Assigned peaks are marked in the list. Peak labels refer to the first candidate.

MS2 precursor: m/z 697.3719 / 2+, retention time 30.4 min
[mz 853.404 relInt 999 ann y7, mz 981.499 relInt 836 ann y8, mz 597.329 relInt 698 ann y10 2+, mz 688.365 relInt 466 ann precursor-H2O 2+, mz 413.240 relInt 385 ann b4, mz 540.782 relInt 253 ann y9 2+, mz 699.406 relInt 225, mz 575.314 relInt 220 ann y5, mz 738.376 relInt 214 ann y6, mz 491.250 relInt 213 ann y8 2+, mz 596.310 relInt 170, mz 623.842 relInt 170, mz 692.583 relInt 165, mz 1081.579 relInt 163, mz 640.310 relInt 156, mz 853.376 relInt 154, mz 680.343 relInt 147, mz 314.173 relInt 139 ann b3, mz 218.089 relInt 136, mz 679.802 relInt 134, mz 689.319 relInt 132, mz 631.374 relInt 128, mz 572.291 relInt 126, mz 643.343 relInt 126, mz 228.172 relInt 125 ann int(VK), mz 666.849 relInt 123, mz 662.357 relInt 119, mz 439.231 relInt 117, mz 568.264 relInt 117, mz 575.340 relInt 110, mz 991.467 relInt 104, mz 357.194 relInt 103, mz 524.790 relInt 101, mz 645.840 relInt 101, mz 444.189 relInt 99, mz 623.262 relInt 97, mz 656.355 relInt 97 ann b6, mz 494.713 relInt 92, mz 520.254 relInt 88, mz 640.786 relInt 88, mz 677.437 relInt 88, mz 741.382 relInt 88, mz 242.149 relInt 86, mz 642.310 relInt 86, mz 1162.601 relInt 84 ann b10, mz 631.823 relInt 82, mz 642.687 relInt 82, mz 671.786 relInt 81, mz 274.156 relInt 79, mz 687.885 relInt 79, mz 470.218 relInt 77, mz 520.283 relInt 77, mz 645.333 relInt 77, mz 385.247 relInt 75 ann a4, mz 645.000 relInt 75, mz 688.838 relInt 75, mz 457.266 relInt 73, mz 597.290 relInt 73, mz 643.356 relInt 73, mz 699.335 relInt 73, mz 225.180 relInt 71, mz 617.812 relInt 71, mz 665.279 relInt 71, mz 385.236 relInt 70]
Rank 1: AELVKDYITEGR
Estimated probability: 0.99
Elemental formula: C61H100N16O21
Calculated mass: 1392.7249 Da
Precursor mass error: +3.1 ppm
Bonds covered: 7 of 11
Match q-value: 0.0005
Source protein: Butyrophilin family member (LOC525599, A2VE28)
Location: 95-106
Precursor neutral mass: 1392.729 Da
Order not fixed by the main ion series: A1-E2, I8-E10, G11-R12

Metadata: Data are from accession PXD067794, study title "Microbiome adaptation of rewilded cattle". The sample material stems from Bos taurus. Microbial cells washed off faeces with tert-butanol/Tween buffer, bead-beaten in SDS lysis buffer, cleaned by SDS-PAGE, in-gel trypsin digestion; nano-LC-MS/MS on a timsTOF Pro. The sample: material: feces; setting: rewilded free-ranging herd, forest and coastal foraging; extract: microbial cell protein, in-gel tryptic digest. The proteins had been digested by trypsin. Spectrometer: timsTOF Pro.